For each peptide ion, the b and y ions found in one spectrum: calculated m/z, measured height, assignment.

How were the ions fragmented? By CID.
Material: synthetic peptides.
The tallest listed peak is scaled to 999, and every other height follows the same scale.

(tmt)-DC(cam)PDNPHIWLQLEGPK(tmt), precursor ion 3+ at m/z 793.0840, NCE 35
345.20	91	b1
376.28	242	y1
386.74	30	y5^2
450.77	10	y6^2
473.33	575	y2
505.23	91	b2
507.31	242	y7^2
530.35	999	y3
533.23	858	b7^2
589.78	596	b8^2
600.35	10	y8^2
602.28	61	b3
656.89	30	y9^2
659.39	636	y4
682.82	656	b9^2
717.31	343	b4
725.42	212	y10^2
739.36	726	b10^2
772.48	616	y5
773.95	212	y11^2
803.39	676	b11^2
830.97	71	y12^2
831.35	454	b5
859.93	555	b12^2
888.49	20	y13^2
900.54	424	y6
924.45	797	b13^2
928.40	111	b6
937.01	30	y14^2
952.96	787	b14^2
1001.49	50	b15^2
1013.62	293	y7
1017.03	50	y15^2
1065.46	141	b7
1178.55	161	b8
1199.70	394	y8
1312.78	71	y9
1364.63	30	b9
1477.71	10	b10

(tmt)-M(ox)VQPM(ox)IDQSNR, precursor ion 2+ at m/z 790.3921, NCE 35
504.25	999	y4
604.33	333	b3
976.45	333	y8
1076.53	500	b7

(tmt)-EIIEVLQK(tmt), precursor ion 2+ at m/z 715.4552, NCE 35
359.21	689	b1
376.28	999	y1
472.30	949	b2
479.81	20	y6^2
504.33	689	y2
536.35	60	y7^2
585.38	909	b3
617.42	969	y3
813.49	669	b5
845.53	859	y5
926.58	589	b6
958.61	799	y6
1054.63	609	b7
1071.70	899	y7

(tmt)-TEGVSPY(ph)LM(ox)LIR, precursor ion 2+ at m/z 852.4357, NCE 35
288.20	50	y2
331.22	130	b1
401.29	70	y3
460.26	450	b2
517.28	270	b3
544.76	10	y8^2
548.32	40	y4
616.35	859	b4
661.41	20	y5
687.33	20	y11^2
703.38	999	b5
800.44	30	b6
904.44	30	y6
1001.49	689	y7
1043.46	50	b7
1088.52	779	y8
1156.55	80	b8
1187.59	90	y9
1244.61	380	y10
1303.58	50	b9
1373.65	20	y11
1416.67	60	b10
1529.75	190	b11

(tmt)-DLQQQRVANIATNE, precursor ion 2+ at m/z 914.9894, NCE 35
345.20	210	b1
363.15	20	y3
434.19	20	y4
458.28	70	b2
549.32	40	b7^2
558.29	30	y10^2
584.84	90	b8^2
586.34	130	b3
641.86	460	b9^2
686.35	20	y12^2
698.40	340	b10^2
714.40	110	b4
732.35	10	y7
733.92	649	b11^2
742.89	10	y13^2
784.44	350	b12^2
841.46	999	b13^2
842.46	370	b5
987.52	70	y9
998.56	70	b6
1097.63	80	b7
1115.58	50	y10
1168.66	110	b8
1243.64	60	y11
1282.71	90	b9
1371.70	50	y12
1395.79	90	b10
1466.83	90	b11
1484.78	200	y13
1567.88	20	b12